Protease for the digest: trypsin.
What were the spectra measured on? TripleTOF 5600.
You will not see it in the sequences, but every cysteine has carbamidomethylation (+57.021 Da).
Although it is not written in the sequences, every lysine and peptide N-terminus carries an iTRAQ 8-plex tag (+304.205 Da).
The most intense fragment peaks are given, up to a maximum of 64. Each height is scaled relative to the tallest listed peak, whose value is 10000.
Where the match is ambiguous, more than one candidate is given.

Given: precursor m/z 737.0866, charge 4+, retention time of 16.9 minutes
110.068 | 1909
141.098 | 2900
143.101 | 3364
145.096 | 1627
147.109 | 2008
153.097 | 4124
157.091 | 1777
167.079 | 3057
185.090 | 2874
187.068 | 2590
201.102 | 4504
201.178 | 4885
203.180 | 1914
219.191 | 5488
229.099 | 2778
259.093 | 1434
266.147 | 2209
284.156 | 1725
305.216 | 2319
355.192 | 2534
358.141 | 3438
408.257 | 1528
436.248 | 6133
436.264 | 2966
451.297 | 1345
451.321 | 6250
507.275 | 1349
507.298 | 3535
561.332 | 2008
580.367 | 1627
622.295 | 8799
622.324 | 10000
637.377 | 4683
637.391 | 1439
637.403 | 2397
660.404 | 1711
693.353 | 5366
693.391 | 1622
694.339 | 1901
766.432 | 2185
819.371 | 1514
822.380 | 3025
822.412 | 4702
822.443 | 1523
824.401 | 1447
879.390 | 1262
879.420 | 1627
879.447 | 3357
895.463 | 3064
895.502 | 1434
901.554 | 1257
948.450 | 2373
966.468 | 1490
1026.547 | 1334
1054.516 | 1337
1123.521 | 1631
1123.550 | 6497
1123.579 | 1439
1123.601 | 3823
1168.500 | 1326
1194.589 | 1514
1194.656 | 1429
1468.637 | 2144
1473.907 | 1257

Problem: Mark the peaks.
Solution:
b_3 622.324
y_7 1123.550
y_1 451.321
b_1 436.248
b_4 693.353
b_5 822.412
y_3 637.377
b_2 507.298
y_5 895.463
b_7-H2O 948.450
whole tag 305.216
y_4 766.432
b_13 1468.637
y_2 580.367
b_6 879.420
a_1 408.257
y_8 1194.589
b_7 966.468
b_9 1168.500

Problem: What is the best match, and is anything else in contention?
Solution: MADAEGSSN[Deamidated]GGGEPSVAPMEEGEK, good; alternatively MADAEGSSNGGGEPSVAPMEEGEK with an M+1 precursor, speculative
Either deamidation, or the instrument picked a heavier isotope.